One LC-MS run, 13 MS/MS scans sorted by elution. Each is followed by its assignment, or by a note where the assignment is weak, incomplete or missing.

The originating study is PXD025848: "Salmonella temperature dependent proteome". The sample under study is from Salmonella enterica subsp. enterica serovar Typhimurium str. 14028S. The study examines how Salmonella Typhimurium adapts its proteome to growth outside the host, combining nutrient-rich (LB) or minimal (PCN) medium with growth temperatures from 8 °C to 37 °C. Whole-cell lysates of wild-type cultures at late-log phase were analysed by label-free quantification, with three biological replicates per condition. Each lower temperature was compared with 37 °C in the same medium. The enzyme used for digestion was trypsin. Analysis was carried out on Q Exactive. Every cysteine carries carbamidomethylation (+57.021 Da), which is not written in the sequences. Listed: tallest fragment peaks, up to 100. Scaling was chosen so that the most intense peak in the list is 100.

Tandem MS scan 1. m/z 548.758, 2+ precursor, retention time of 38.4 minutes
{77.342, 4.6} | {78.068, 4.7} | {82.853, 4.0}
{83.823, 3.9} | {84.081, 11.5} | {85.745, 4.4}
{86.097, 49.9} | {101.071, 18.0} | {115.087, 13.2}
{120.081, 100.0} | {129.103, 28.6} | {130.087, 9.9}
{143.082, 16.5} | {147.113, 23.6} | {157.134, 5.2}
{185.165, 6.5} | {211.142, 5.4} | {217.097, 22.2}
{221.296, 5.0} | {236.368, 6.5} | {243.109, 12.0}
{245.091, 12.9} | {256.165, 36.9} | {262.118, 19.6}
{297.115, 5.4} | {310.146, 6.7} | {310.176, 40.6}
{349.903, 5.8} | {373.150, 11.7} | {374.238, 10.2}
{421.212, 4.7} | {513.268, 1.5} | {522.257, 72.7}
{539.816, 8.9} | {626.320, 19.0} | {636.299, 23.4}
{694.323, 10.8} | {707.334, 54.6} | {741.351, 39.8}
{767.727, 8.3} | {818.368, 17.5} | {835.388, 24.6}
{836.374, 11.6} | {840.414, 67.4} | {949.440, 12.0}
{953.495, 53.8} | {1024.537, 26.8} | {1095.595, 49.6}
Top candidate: FNQANPDYK, probability 0.99
Share of listed intensity explained: 49%
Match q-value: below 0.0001
What each peak is:
mz,ion
147.113,y1
310.176,y2
522.257,y4
636.299,y5
707.334,y6
835.388,y7
949.440,y8
262.118,b2
129.103,y1-H2O
130.087,y1-NH3
818.368,y7-NH3
245.091,b2-NH3
373.150,b3-NH3
243.109,int. NQ
84.081,imm. K-NH3
101.071,imm. Q
120.081,imm. F
Likely co-fragmented peptide: AALVDHDNIK (2+), giving b2 143.082, b3 256.165, y3 374.238, y6 741.351, y9 1024.537

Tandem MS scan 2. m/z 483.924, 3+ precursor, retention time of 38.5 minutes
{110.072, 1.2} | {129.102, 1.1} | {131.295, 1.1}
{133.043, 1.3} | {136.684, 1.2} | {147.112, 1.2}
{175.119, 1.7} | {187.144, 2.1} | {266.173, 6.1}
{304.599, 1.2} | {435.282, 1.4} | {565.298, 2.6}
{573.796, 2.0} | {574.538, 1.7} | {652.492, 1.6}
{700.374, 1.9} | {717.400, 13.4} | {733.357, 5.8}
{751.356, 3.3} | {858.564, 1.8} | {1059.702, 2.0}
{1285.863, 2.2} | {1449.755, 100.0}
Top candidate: FRNLSDGETRVR, probability 0.90
Share of listed intensity explained: 83%
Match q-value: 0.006
What each peak is:
mz,ion
175.119,y1
266.173,y4++
717.400,y6
573.796,y10++
733.357,b6
700.374,y6-NH3
1449.755,prec

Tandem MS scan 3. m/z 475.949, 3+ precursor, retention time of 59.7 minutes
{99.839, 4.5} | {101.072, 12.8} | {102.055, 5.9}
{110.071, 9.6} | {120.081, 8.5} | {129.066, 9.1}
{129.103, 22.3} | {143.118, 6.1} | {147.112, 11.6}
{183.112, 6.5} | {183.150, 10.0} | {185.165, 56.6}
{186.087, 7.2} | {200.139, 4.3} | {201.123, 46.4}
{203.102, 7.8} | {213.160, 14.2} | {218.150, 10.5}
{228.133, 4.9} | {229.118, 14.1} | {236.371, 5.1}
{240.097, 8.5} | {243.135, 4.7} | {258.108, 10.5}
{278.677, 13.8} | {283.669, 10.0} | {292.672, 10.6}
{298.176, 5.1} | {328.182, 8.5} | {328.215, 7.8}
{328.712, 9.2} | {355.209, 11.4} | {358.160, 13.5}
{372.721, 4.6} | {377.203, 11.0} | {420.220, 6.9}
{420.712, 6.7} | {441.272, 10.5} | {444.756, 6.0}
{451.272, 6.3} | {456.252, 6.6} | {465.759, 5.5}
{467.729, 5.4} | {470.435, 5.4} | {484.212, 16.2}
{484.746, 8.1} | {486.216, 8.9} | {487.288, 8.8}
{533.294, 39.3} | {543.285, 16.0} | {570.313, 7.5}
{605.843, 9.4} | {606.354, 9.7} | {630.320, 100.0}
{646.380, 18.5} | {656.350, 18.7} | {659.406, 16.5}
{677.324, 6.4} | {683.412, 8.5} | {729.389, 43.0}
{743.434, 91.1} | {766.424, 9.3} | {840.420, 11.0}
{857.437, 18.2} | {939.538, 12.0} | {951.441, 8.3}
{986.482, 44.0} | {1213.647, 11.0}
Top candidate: IGSKTPVPLGVTEK, probability 0.50; LGSKTPVPLGVTEK, probability 0.50
The sequence fits with Ile and with Leu.
What each peak is (best match):
mz,ion
147.112,y1
377.203,y3
533.294,y5
646.380,y6
743.434,y7
939.538,y9
487.288,b5
292.672,b6++
683.412,b7
129.103,y1-H2O
283.669,b6-H2O++
143.118,a2
298.176,int. TPV
102.055,imm. E
Likely co-fragmented peptide: LVDIEQVSSTHAK (3+), giving b2 213.160, y2 218.150, y3 355.209, b4 441.272, y5 543.285, b5 570.313, y6 630.320, y7 729.389

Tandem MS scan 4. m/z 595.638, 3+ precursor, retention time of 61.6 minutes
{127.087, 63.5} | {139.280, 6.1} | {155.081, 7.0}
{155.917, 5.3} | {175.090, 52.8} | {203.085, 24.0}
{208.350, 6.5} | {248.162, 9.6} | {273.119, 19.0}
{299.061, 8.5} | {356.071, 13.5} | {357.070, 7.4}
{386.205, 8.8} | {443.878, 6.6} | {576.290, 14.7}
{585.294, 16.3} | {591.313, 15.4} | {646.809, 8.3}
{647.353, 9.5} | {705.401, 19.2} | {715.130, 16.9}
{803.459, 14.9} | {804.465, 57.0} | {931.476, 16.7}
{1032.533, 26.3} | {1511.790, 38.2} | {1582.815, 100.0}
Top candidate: AMAGSVVHTGDIGAGNVTK, probability 0.90
Share of listed intensity explained: 50%
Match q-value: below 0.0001
What each peak is:
mz,ion
248.162,y2
931.476,y10
1032.533,y11
585.294,y12++
1511.790,y16
1582.815,y17
203.085,b2
576.290,y12-H2O++
175.090,a2

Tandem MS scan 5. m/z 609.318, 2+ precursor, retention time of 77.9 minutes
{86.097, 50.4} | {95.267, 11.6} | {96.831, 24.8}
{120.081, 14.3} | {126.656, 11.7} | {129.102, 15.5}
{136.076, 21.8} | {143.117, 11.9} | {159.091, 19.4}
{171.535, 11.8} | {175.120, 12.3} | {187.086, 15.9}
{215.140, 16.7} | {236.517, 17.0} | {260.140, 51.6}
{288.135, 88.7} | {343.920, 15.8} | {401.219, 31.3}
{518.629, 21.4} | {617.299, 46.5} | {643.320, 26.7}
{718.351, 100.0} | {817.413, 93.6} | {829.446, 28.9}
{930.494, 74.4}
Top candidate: TWLVTGSPGGSR, probability 0.90
Share of listed intensity explained: 68%
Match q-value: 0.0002
What each peak is:
mz,ion
175.120,y1
617.299,y7
718.351,y8
817.413,y9
930.494,y10
288.135,b2
401.219,b3
260.140,a2
86.097,imm. L/I
159.091,imm. W

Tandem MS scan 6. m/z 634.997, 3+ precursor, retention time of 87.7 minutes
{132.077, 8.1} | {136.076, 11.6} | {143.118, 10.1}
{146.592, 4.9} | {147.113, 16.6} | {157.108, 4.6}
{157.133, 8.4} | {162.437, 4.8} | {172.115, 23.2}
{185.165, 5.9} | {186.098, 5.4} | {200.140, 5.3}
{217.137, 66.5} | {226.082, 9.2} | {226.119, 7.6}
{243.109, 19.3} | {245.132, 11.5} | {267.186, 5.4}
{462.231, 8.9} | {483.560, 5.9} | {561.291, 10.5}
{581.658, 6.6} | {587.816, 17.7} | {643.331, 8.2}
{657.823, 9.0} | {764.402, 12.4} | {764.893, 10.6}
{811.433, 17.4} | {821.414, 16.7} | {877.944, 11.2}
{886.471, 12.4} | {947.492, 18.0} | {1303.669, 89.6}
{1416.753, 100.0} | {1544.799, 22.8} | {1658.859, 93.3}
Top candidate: MLNQLENLTERVGGSNK, probability 0.99
Share of listed intensity explained: 77%
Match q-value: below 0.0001
What each peak is:
mz,ion
147.113,y1
462.231,y5
561.291,y6
947.492,y9
587.816,y11++
1303.669,y12
1416.753,y13
1544.799,y14
1658.859,y15
886.471,y16++
245.132,b2
643.331,y12-H2O++
764.402,y14-NH3++
821.414,y15-NH3++
877.944,y16-NH3++
217.137,a2
243.109,int. NQ

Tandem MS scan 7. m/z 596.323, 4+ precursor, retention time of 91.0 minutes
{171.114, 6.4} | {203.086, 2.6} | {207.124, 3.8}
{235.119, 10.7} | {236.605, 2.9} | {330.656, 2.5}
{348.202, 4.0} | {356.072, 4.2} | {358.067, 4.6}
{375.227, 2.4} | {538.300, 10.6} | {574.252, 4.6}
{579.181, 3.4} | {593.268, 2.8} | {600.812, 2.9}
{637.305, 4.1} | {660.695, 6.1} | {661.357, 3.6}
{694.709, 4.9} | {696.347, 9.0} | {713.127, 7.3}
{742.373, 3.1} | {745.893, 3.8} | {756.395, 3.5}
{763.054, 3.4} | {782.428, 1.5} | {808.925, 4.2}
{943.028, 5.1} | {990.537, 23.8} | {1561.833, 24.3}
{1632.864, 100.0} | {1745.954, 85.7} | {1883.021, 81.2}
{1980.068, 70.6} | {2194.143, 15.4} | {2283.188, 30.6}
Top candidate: VAMTPHIAAVTRPAEAIDYISR, probability 0.90
Share of listed intensity explained: 87%
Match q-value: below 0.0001
What each peak is:
mz,ion
538.300,y4
745.893,y13++
1561.833,y14
1632.864,y15
1745.954,y16
1883.021,y17
1980.068,y18
990.537,y18++
660.695,y18+++
2283.188,y21
171.114,b2
637.305,b6
808.925,b16++
2194.143,y20-H2O
203.086,int. AM
207.124,int. PH-CO
235.119,int. PH
348.202,int. PHI

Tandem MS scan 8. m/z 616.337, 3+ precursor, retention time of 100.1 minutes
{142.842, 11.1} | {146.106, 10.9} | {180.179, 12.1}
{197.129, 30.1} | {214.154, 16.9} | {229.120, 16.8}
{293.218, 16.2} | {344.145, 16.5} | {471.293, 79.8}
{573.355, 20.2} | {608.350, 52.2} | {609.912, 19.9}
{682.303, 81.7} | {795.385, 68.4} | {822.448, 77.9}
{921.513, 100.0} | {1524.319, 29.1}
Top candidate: QLDDLDLIVVDHPQVK, probability 0.90
Share of listed intensity explained: 77%
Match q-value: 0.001
What each peak is:
mz,ion
471.293,y4
608.350,y5
822.448,y7
921.513,y8
682.303,b6-H2O
795.385,b7-H2O
214.154,a2
229.120,int. LD
344.145,int. LDD

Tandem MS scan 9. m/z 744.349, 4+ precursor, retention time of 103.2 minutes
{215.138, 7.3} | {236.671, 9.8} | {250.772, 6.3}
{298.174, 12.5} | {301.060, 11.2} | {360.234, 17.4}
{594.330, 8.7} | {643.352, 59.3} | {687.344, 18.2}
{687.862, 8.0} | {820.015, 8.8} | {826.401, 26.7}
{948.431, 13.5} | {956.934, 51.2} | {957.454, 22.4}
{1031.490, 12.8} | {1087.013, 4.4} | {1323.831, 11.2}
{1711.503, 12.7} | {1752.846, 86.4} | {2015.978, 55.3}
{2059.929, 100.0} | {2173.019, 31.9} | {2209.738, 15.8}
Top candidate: DAEGNITTIFCTYDADTLSKDPADGRK, probability 0.90
Share of listed intensity explained: 69%
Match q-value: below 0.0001
What each peak is:
mz,ion
360.234,y3
643.352,y6
594.330,y11++
687.344,y13++
826.401,y15++
1752.846,y16
956.934,y17++
2059.929,y18
2173.019,y19
1087.013,y19++
948.431,y17-NH3++
215.138,int. IT

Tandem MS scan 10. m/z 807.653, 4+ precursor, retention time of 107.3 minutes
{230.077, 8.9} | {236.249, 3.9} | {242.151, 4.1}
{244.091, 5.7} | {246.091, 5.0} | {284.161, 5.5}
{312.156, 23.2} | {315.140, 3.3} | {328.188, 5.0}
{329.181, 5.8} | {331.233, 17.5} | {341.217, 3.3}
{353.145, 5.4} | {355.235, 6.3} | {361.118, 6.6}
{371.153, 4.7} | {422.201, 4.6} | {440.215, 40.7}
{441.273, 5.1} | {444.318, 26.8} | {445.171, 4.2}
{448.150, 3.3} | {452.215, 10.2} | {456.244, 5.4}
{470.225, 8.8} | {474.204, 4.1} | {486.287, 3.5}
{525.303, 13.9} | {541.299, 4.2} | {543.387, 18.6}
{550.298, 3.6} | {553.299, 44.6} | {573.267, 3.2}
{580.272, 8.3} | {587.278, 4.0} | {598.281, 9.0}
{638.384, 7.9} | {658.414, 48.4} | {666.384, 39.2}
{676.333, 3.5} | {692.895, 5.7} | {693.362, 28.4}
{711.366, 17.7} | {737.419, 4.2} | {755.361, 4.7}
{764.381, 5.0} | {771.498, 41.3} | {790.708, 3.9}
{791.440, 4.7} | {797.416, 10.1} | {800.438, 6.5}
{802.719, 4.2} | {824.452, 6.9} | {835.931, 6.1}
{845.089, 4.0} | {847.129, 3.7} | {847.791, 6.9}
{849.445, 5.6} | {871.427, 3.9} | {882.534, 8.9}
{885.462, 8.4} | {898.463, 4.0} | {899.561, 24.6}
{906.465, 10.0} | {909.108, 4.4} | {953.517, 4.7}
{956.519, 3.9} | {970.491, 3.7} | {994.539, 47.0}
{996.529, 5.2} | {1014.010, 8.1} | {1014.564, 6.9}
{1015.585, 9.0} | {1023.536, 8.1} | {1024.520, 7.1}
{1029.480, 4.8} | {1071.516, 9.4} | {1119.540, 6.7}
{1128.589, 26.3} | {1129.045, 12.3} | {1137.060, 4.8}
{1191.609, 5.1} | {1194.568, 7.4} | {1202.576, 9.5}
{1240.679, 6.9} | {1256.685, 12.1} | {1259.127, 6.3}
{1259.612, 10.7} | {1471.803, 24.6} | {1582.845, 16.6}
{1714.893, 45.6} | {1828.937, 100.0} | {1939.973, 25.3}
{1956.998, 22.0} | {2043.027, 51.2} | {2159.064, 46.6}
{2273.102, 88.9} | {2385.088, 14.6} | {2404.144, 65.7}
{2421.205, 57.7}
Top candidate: SAPDVQLLMNDSQNDQSKQNDQIDVLLAK, probability 0.99
Share of listed intensity explained: 70%
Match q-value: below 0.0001
What each peak is:
mz,ion
331.233,y3
444.318,y4
543.387,y5
658.414,y6
771.498,y7
899.561,y8
1256.685,y11
692.895,y12++
1471.803,y13
800.438,y14++
1714.893,y15
1828.937,y16
1956.998,y17
2159.064,y19
2273.102,y20
1137.060,y20++
2404.144,y21
1202.576,y21++
1259.127,y22++
371.153,b4
470.225,b5
598.281,b6
711.366,b7
824.452,b8
882.534,y8-NH3
441.273,y8-H2O++
1582.845,y14-NH3
791.440,y14-H2O++
849.445,y15-NH3++
906.465,y16-NH3++
1939.973,y17-NH3
970.491,y17-NH3++
1014.010,y18-NH3++
1071.516,y19-NH3++
353.145,b4-H2O
452.215,b5-H2O
580.272,b6-H2O
693.362,b7-H2O
230.077,int. ND
242.151,int. QL
244.091,int. DQ
246.091,int. MN
312.156,int. PDV
328.188,int. IDV
341.217,int. VQL
355.235,int. QLL
361.118,int. MND
440.215,int. PDVQ
445.171,int. NDSQ
448.150,int. MNDS
456.244,int. DVQL
474.204,int. LMND
553.299,int. PDVQL
666.384,int. PDVQLL

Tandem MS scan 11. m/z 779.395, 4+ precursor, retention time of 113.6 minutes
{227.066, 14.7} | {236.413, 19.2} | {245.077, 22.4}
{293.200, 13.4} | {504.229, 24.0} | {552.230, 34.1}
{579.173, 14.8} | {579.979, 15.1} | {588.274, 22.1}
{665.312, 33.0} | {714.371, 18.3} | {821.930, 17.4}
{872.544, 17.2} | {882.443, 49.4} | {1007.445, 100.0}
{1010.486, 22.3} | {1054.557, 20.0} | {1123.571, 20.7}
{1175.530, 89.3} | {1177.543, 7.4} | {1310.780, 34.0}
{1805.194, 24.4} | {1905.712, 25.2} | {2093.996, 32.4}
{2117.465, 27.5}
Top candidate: EDLLASGRGELFGAKGPQLPAPNMLMMDR, probability 0.60; something else, probability 0.40
What each peak is:
mz,ion
552.230,y4
665.312,y5
1007.445,y8
504.229,y8++
1175.530,y10
588.274,y10++
245.077,b2
1054.557,b21++
227.066,b2-H2O
882.443,b9-NH3
1010.486,b10-H2O
1123.571,b11-H2O

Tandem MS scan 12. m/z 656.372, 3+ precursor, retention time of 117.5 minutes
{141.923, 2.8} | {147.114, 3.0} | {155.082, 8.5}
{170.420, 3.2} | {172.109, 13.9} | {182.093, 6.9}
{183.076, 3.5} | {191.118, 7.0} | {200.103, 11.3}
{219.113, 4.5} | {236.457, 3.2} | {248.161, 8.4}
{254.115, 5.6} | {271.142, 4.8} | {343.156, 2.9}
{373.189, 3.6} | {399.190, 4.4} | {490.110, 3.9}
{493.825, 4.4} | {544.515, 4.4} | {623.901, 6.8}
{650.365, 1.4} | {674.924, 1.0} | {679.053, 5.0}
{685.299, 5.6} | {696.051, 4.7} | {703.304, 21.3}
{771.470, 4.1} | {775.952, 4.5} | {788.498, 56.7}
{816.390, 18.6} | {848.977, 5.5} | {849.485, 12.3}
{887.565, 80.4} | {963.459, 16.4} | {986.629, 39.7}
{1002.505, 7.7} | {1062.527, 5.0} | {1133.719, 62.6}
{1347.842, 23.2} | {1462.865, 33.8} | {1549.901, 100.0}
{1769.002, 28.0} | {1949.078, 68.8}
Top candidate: QAAFSDTIFVVGTRLLTK, probability 0.99
Share of listed intensity explained: 76%
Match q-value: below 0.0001
What each peak is:
mz,ion
147.114,y1
248.161,y2
788.498,y7
887.565,y8
986.629,y9
493.825,y9++
1133.719,y10
623.901,y11++
1347.842,y12
1462.865,y13
1549.901,y14
848.977,y15++
200.103,b2
271.142,b3
771.470,y7-NH3
182.093,b2-H2O
183.076,b2-NH3
254.115,b3-NH3
703.304,b7-H2O
816.390,b8-H2O
963.459,b9-H2O
1062.527,b10-H2O
172.109,a2
650.365,prec-H2O+++
191.118,int. AF-CO
219.113,int. AF

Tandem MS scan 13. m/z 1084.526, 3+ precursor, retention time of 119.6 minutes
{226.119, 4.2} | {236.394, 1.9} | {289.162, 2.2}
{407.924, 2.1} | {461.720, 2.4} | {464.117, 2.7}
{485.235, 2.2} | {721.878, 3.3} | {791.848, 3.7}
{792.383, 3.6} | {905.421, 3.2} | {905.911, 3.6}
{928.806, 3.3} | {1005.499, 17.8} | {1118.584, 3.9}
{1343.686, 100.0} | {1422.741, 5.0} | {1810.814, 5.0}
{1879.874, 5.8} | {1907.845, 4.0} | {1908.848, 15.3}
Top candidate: WTDQSGQERYTTEINVPQIGGVMQMLGGR, probability 0.90
Share of listed intensity explained: 81%
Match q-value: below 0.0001
What each peak is:
mz,ion
289.162,y3
792.383,y7
1005.499,y10
1118.584,y11
1343.686,y13
721.878,y14++
791.848,b13++
905.421,b15++
1908.848,b16
226.119,int. PQ